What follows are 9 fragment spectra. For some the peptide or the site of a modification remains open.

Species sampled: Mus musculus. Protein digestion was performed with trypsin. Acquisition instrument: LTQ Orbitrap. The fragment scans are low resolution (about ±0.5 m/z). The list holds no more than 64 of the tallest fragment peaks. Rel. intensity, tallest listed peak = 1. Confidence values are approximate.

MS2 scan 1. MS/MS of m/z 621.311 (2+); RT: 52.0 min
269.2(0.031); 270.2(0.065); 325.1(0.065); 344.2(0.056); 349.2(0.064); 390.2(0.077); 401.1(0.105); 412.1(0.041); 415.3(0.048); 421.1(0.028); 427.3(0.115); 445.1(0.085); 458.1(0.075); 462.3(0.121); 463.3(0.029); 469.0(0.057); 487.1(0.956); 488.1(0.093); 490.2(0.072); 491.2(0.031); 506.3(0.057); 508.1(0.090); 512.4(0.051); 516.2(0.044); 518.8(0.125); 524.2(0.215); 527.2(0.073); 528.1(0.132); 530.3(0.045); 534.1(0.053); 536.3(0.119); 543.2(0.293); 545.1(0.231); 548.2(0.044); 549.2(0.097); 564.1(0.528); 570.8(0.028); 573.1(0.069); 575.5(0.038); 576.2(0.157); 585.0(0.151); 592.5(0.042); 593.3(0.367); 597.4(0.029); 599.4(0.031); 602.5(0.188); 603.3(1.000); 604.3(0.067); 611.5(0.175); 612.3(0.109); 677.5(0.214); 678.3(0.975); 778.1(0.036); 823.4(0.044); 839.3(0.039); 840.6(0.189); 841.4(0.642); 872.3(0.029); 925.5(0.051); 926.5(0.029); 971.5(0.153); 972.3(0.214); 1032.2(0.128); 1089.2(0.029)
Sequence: GVLMYGPPGC[+57.0215]GK[+6.0201]
Estimated confidence: 99%
Mods: carbamidomethylation on C10 and a heavy SILAC label on K12
Chemical formula: C48[13C]6H86N14O15S2
Calculated mass: 1240.6040 Da
Matched intensity: 51%
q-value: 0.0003
Fragment matches: y7 = 678.3 | y9^2 = 487.1 | y8 = 841.4 | b5 = 564.1 | y11^2 or a6 = 593.3 | y10^2 = 543.2 | y5 = 524.2 | y9 = 972.3 | b10 = 1032.2 | a5 = 536.3 | y4 = 427.3 | parent-18^2 = 612.3 | b4 = 401.1 | b3 = 270.2 | y5-18 = 506.3 | b9 = 872.3 | y8^2 = 421.1

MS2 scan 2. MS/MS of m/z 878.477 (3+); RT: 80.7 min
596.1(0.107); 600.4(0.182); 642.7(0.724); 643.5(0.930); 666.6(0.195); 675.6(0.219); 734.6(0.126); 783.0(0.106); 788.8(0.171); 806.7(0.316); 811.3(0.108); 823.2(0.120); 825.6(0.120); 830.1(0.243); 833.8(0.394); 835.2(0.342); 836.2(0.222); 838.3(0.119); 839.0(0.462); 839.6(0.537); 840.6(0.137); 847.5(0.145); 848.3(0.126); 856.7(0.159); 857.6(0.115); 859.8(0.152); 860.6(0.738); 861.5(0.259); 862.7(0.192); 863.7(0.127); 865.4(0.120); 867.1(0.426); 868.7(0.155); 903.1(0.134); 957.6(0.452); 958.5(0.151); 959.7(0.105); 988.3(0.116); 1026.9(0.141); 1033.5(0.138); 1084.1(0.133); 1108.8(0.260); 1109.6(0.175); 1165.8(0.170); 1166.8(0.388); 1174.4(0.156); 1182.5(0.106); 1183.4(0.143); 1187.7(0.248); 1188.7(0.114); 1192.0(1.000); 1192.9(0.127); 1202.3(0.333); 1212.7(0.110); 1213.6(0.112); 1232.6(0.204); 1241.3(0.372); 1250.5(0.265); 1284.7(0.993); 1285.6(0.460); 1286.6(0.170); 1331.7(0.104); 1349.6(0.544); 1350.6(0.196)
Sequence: K[+6.0201]PADLQNLAPGTHPPFITFNSEVK[+6.0201]
Estimated confidence: 99%
Mods: a heavy SILAC label on K1 and a heavy SILAC label on K24
Chemical formula: C108[13C]12H185N31O35
Calculated mass: 2632.4052 Da
Matched intensity: 38%
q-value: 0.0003
Fragment matches: b22^2 = 1192.0 | y11 = 1284.7 | b13 = 1349.6 | y15^2 = 839.0 | y11 isotope = 1285.6 | b9 = 957.6 | y23^3 = 833.8 | b23^2 = 1241.3 | y23^2 = 1250.5 | y20^2 = 1108.8 | y10 = 1187.7 | b13^2 = 675.6 | b13 isotope = 1350.6 | b9 isotope = 958.5 | y18^2 = 988.3 | y10 isotope = 1188.7 | b12 = 1212.7

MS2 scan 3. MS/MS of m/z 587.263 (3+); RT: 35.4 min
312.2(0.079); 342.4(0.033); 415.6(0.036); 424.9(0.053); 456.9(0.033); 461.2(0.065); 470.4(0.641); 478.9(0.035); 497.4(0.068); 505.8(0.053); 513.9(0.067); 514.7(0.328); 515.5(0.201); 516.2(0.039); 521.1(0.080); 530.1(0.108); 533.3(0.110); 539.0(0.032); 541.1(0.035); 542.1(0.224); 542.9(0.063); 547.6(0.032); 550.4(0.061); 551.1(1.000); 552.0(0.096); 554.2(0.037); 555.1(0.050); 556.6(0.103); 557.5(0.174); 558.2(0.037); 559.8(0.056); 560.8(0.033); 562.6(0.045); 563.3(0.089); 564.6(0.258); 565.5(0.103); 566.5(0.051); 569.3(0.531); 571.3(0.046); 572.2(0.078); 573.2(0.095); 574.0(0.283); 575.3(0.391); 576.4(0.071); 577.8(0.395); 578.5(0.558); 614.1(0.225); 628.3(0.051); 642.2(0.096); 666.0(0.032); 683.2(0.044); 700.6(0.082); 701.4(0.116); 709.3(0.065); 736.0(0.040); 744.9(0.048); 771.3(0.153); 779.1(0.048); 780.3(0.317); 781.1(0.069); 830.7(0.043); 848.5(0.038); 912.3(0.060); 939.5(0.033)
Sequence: VTAASGHC[+57.0215]GAFSGSDSSR[+6.0201]
Estimated confidence: 99%
Mods: carbamidomethylation on C8 and a heavy SILAC label on R18
Chemical formula: C63[13C]6H108N24O28S
Calculated mass: 1758.7687 Da
Matched intensity: 20%
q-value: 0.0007
Fragment matches: y4 = 470.4 | y16^2 = 780.3 | b12^2 = 574.0 | y5 = 557.5 | y7 = 701.4 | y14-18^2 = 700.6 | y15^2 = 744.9 | y8 = 848.5 | b10^2 = 456.9 | y13^2 = 666.0

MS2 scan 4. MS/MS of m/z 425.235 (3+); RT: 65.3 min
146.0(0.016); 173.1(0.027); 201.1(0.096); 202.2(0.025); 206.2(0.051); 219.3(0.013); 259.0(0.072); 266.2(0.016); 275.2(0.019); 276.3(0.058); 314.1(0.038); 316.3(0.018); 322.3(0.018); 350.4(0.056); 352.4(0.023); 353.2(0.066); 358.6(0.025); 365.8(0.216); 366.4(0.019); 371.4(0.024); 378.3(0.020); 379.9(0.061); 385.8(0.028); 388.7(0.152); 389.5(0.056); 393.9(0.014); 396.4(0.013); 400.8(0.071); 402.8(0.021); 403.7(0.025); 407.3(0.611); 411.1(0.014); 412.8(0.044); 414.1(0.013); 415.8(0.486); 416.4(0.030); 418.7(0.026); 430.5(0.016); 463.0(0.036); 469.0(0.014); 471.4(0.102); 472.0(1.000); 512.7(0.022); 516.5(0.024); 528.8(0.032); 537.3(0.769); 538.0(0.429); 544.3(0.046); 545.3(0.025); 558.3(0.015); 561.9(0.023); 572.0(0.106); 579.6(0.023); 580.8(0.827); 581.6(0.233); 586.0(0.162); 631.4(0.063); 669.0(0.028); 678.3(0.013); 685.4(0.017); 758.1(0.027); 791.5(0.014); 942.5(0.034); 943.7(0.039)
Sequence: ISMPDVDLHIK[+6.0201]
Estimated confidence: 50%
Competing matches: ISMPDVDLHLK[+6.0201], 50%
Leucine and isoleucine cannot be told apart here.
Fragment matches, taking the likeliest candidate: y8^2 = 472.0 | y10^2 = 580.8 | y9^2 = 537.3 | y6^2 = 365.8 | y10-18^2 = 572.0 | b2 = 201.1 | y5 = 631.4 | b5 = 544.3 | b3-18 = 314.1 | y8 = 942.5 | a2 = 173.1 | y4 = 516.5

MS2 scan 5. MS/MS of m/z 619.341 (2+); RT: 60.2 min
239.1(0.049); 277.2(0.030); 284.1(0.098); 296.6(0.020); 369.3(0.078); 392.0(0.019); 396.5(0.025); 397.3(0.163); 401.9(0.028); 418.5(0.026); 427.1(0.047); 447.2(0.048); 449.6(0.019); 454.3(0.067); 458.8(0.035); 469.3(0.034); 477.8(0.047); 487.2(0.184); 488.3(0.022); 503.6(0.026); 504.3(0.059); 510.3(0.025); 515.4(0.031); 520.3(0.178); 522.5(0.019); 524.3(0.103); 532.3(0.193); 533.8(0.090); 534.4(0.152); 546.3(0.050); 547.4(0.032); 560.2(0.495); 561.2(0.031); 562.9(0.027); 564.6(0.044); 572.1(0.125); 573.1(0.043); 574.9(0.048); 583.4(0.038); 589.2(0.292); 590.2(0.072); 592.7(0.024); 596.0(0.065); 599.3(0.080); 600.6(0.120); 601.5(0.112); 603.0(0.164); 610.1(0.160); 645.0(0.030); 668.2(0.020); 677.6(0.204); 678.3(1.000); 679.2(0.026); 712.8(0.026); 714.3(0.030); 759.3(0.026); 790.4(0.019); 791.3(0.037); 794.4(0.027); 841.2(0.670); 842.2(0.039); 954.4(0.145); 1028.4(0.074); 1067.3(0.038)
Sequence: GILLYGPPGC[+57.0215]GK[+6.0201]
Estimated confidence: 99%
Mods: carbamidomethylation on C10 and a heavy SILAC label on K12
Chemical formula: C50[13C]6H90N14O15S
Calculated mass: 1236.6632 Da
Matched intensity: 57%
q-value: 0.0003
Fragment matches: y7 = 678.3 | y8 = 841.2 | b5 = 560.2 | a5 = 532.3 | b4 = 397.3 | parent-18^2 = 610.1 | y10^2 = 534.4 | y9 = 954.4 | y5 = 524.3 | b3 = 284.1 | b6-18 = 599.3 | a4 = 369.3 | b10 = 1028.4 | y9^2 = 477.8 | y4 = 427.1 | y8 isotope = 842.2 | b5 isotope = 561.2 | b7 = 714.3 | y7 isotope = 679.2

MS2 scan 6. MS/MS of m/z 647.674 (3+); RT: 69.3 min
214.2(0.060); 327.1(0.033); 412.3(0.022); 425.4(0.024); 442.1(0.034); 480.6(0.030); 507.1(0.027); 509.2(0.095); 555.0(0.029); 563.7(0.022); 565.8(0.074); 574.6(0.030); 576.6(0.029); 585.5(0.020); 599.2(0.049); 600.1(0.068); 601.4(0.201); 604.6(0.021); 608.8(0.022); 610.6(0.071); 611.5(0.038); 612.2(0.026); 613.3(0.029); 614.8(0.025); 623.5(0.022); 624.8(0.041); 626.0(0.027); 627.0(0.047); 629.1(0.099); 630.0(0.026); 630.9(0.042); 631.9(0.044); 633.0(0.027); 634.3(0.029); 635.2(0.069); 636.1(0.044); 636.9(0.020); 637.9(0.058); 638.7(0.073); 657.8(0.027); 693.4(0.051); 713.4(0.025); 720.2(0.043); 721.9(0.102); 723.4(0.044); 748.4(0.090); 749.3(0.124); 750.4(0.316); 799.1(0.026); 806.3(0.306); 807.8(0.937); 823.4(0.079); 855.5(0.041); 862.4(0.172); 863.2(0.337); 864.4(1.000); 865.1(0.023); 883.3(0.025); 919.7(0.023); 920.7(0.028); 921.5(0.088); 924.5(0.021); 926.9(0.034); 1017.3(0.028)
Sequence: VNIDGGAIALGHPLGASGC[+57.0215]R[+6.0201]
Estimated confidence: 99%
Mods: carbamidomethylation on C19 and a heavy SILAC label on R20
Chemical formula: C75[13C]6H135N27O26S
Calculated mass: 1939.9994 Da
Matched intensity: 54%
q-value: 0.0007
Fragment matches: y18^2 = 864.4 | y17^2 = 807.8 | y16^2 = 750.4 | y12^2 = 601.4 | y15^2 = 721.9 | y10^2 = 509.2 | y19^2 = 921.5 | y8 = 823.4 | y11^2 = 565.8 | b2 = 214.2 | b4 = 442.1 | b3 = 327.1 | y6 = 613.3 | y10 = 1017.3 | b10 = 924.5

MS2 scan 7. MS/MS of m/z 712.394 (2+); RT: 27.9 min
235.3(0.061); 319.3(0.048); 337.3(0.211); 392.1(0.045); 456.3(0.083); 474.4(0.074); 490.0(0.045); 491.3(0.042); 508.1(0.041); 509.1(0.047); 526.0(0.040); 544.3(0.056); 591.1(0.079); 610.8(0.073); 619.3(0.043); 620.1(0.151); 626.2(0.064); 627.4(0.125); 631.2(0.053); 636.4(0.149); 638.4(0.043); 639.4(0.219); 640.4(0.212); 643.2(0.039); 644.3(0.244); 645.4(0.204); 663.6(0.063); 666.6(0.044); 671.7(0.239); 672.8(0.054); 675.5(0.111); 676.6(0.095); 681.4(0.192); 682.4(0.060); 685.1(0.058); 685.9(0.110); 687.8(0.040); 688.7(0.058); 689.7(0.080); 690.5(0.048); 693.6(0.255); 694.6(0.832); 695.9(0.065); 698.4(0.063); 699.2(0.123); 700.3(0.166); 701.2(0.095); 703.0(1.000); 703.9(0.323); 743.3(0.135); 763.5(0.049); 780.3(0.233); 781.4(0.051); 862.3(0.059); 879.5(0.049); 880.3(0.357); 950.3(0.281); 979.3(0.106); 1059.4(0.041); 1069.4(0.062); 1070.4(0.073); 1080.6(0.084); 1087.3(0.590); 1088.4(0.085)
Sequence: ANGTTVHVGIHPSK[+6.0201]
Estimated confidence: 99%
Mods: a heavy SILAC label on K14
Chemical formula: C55[13C]6H100N20O19
Calculated mass: 1422.7675 Da
Matched intensity: 50%
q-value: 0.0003
Fragment matches: parent-18^2 = 703.0 | b11 = 1087.3 | y8 = 880.3 | b10 = 950.3 | y6 = 644.3 | b8 = 780.3 | y3 = 337.3 | b7 = 681.4 | y12^2 = 620.1 | b13^2 = 636.4 | y7 = 743.3 | y6-17 or b13-18^2 = 627.4 | y9 = 979.3 | b11 isotope = 1088.4 | y10 = 1080.6 | y4 = 474.4 | b11-17 = 1070.4 | y6-18 = 626.2 | b11-18 = 1069.4 | b7 isotope = 682.4 | y8-18 = 862.3 | b8 isotope = 781.4 | a11 = 1059.4 | b6-18 = 526.0

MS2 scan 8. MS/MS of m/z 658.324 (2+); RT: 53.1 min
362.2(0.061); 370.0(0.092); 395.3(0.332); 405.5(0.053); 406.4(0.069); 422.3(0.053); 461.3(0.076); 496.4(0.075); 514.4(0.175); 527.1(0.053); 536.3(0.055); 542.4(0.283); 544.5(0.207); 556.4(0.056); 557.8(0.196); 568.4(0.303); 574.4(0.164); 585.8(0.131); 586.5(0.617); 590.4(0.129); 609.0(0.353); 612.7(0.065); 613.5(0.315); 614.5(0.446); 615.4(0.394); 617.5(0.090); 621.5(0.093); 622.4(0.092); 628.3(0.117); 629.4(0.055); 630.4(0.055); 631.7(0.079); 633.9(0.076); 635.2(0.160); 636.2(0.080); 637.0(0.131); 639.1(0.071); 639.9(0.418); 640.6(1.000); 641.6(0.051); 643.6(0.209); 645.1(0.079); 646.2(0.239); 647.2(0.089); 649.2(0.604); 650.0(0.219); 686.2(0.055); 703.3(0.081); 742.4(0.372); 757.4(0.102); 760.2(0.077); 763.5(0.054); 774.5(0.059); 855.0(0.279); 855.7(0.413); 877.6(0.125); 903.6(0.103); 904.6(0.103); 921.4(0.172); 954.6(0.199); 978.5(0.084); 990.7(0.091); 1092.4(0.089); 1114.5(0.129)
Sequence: SNC[+57.0215]VLEAFGNAK[+6.0201]
Estimated confidence: 99%
Mods: carbamidomethylation on C3 and a heavy SILAC label on K12
Chemical formula: C49[13C]6H88N16O19S
Calculated mass: 1314.6334 Da
Matched intensity: 33%
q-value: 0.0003
Fragment matches: parent-18^2 = 649.2 | y8 = 855.7 | y7 = 742.4 | y4 = 395.3 | y6 = 613.5 | y5 = 542.4 | y9 = 954.6 | y10^2 = 557.8 | b8 = 921.4 | b5 = 574.4 | y10 = 1114.5 | b7-17 = 757.4 | b10 = 1092.4 | b9 = 978.5 | b6 = 703.3 | b4 = 461.3 | b3 = 362.2 | b7 = 774.5 | b5-18 = 556.4

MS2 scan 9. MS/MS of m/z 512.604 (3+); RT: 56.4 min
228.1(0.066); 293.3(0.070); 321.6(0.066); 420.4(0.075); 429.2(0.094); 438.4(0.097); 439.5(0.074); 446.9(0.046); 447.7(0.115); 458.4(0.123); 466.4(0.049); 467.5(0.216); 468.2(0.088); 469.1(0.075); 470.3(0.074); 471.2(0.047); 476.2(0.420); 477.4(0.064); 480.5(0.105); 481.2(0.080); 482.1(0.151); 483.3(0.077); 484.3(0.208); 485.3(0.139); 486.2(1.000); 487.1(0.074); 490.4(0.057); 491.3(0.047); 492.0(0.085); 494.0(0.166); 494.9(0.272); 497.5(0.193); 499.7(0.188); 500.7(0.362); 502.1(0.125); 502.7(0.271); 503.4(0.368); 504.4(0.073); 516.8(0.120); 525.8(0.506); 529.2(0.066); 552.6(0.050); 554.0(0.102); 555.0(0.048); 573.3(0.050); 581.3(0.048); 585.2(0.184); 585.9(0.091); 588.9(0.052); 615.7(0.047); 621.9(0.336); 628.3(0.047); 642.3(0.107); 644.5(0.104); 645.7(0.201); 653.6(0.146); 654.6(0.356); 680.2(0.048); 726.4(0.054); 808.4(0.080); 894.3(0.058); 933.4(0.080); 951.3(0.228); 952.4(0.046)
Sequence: NLLHVTDTGVGM[+15.9949]TR[+6.0201]
Estimated confidence: 99%
Mods: oxidation on M12 and a heavy SILAC label on R14
Chemical formula: C57[13C]6H108N20O22S
Calculated mass: 1534.7869 Da
Matched intensity: 41%
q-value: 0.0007
Fragment matches: y4 = 486.2 | b10^2 = 525.8 | b9^2 = 476.2 | y12^2 = 654.6 | b9 = 951.3 | y5 = 585.2 | b10-18^2 = 516.8 | b8^2 = 447.7 | y6 = 642.3 | y9^2 = 480.5 | b11^2 = 554.0 | y3 = 429.2 | y4-18 = 468.2 | b9-18 = 933.4 | y4 isotope = 487.1 | b2 = 228.1 | b8 = 894.3 | b9 isotope = 952.4